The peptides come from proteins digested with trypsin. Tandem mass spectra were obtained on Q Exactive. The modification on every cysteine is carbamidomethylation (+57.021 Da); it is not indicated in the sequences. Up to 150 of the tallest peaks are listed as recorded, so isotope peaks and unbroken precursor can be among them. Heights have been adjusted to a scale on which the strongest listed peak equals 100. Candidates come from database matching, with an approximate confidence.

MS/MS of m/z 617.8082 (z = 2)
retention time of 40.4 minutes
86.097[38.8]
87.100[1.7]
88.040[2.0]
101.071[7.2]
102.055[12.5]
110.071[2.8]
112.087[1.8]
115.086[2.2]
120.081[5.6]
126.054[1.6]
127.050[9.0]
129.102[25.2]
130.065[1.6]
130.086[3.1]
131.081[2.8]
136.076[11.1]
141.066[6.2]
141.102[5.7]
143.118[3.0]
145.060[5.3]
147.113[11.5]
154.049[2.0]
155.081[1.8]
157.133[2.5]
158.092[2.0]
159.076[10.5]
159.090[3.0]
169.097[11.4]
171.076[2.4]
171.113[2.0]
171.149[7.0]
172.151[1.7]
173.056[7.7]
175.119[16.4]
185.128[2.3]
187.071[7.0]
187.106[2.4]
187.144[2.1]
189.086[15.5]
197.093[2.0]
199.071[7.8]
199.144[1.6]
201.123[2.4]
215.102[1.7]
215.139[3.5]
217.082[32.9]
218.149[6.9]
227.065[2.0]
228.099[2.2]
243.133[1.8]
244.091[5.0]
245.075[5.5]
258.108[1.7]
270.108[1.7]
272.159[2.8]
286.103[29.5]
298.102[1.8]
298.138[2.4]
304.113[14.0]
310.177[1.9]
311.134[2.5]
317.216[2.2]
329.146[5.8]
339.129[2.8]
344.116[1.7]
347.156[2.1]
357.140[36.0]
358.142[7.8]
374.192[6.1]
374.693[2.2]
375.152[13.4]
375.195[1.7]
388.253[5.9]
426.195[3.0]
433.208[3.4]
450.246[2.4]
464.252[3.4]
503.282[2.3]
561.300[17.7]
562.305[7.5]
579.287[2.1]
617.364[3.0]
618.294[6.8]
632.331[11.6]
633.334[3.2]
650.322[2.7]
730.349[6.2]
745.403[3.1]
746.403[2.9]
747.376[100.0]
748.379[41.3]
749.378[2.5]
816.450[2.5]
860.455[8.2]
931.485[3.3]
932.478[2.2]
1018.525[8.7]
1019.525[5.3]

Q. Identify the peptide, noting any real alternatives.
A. SESAIPAEQFR
Reliability: 99%

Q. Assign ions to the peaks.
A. y6 (747.376), y6 isotope (748.379), L/I immonium (86.097), b4-H2O (357.140), b2 (217.082), b3-H2O (286.103), y1 (175.119), a2 (189.086), b3 (304.113), b4 (375.152), E immonium (102.055), PA internal (169.097), SA internal (159.076), y9 (1018.525), y7 (860.455), b2-H2O (199.071), b4-H2O isotope (358.142), Q immonium (101.071), y6-NH3 (730.349), SA-H2O internal (141.066), y6++ (374.192), AEQ internal (329.146), PA-CO internal (141.102), F immonium (120.081), y9 isotope (1019.525), y8 (931.485), PAEQ internal (426.195), SA-CO internal (131.081), SAI internal (272.159), y5 (650.322), y6 2nd isotope (749.378), AI-CO internal (157.133), AEQ-H2O internal (311.134), PAE internal (298.138), y3 (450.246), AI internal (185.128), y6++ isotope (374.693), y4 (579.287), a4 (347.156), y1-NH3 (158.092), R-NH3 immonium (112.087), y6++ 2nd isotope (375.195), L/I immonium isotope (87.100), EQ internal (258.108)

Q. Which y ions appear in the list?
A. y1, y3, y4, y5, y6, y7, y8 and y9.